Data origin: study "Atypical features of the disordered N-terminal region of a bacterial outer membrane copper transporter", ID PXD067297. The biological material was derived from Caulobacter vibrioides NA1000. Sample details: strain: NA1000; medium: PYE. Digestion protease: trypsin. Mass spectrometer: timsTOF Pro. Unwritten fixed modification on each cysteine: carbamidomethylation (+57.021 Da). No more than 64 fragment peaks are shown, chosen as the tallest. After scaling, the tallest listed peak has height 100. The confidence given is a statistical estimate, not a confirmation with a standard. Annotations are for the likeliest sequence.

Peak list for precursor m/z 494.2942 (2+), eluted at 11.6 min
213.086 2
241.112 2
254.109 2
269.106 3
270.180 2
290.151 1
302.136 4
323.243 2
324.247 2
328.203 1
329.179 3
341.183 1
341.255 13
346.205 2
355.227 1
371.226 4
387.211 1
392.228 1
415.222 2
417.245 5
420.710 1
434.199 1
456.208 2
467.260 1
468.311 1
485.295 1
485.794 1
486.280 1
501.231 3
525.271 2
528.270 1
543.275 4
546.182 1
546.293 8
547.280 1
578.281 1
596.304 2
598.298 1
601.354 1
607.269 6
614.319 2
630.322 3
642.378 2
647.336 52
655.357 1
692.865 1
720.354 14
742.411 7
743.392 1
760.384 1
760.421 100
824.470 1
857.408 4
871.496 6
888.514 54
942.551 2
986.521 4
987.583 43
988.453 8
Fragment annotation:
| m/z | ion |
|---|---|
| 346.21 | y3 |
| 417.25 | y4 |
| 546.29 | y5 |
| 647.34 | y6 |
| 760.42 | y7 |
| 888.51 | y8 |
| 341.26 | b3 |
| 642.38 | b6 |
| 329.18 | y3-NH3 |
| 742.41 | y7-H2O |
| 743.39 | y7-NH3 |
| 871.50 | y8-NH3 |
| 323.24 | b3-H2O |
| 485.30 | precursor-H2O++ |
| 987.58 | precursor |
| 302.14 | TEA internal |
| 415.22 | LTEA internal |
| 485.79 | precursor-H2O++ isotope |
Interpretation: VKLTEAQAK [0.99]
PTMs: none
Elemental formula: C43H78N12O14
Monoisotopic mass: 986.5760 Da
Cleavages seen: 6 of 8
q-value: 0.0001
From protein: Nucleoside diphosphate kinase (ndk, B8GW43)
Measured neutral mass: 986.574 Da
Order not fixed by the main ion series: Q7-K9